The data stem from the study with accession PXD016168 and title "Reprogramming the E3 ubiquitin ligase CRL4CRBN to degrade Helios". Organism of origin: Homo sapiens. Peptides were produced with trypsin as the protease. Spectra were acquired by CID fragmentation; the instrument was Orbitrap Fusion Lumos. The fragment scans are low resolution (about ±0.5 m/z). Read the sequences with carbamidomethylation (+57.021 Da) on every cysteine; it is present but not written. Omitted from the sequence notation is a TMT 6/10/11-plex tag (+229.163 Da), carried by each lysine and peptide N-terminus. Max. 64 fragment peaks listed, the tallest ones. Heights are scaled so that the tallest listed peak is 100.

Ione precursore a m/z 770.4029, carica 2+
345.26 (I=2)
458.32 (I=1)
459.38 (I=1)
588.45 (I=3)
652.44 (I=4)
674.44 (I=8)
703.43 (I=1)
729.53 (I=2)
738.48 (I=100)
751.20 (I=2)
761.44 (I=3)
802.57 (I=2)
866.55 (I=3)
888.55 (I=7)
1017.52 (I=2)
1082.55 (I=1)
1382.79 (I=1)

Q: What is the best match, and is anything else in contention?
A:
1) DITDVDEM[+15.9949]K	99%

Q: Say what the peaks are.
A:
ion	m/z
y3	652.44
y5	866.55
y7	1082.55
b1	345.26
b2	458.32
b4	674.44
b6	888.55
b7	1017.52
precursor-H2O++	761.44